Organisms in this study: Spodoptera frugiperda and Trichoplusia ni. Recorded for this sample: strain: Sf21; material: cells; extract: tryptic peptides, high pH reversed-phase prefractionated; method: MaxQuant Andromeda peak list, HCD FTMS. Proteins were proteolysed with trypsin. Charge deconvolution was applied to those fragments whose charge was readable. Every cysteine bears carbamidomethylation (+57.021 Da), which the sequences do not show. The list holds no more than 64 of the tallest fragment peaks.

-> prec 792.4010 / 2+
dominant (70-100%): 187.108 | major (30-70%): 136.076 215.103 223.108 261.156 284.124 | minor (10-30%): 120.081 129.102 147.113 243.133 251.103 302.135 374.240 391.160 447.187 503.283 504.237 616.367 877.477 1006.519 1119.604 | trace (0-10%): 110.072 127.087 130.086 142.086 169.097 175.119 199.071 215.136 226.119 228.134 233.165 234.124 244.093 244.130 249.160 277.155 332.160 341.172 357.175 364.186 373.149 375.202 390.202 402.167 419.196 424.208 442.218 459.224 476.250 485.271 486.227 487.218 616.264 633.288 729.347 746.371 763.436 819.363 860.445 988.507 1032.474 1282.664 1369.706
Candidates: {"DVSYIENFIEINK": "99%"}
PTMs: none
Chemical formula: C72H110N16O24
Calculated monoisotopic mass: 1582.7879 Da
Error: -0.3 ppm
Explained intensity: 82%
Backbone bonds with an ion: 11 of 12
Observed mass: 1582.787 Da
Residues the ladder does not order: D1-V2
Matched peaks: 120.081 [F immonium] | 129.102 [y1-18] | 130.086 [y1-17] | 136.076 [Y immonium] | 147.113 [y1] | 187.108 [a2] | 215.103 [b2] | 223.108 [internal-SY-28] | 228.134 [internal-IN] | 243.133 [internal-IE] | 244.093 [internal-EN] | 244.130 [y2-17] | 249.160 [internal-YI-28] | 251.103 [internal-SY] | 261.156 [y2] | 277.155 [internal-YI] | 284.124 [b3-18] | 302.135 [b3] | 357.175 [internal-IEN] | 364.186 [internal-SYI] | 373.149 [internal-ENF-18] | 374.240 [y3] | 375.202 [internal-NFI] | 390.202 [internal-FIE] | 391.160 [internal-ENF] | 447.187 [b4-18] | 485.271 [y4-18] | 503.283 [y4] | 616.367 [y5] | 763.436 [y6] | 860.445 [y7-17] | 877.477 [y7] | 988.507 [y8-18] | 1006.519 [y8] | 1119.604 [y9] | 1282.664 [y10] | 1369.706 [y11]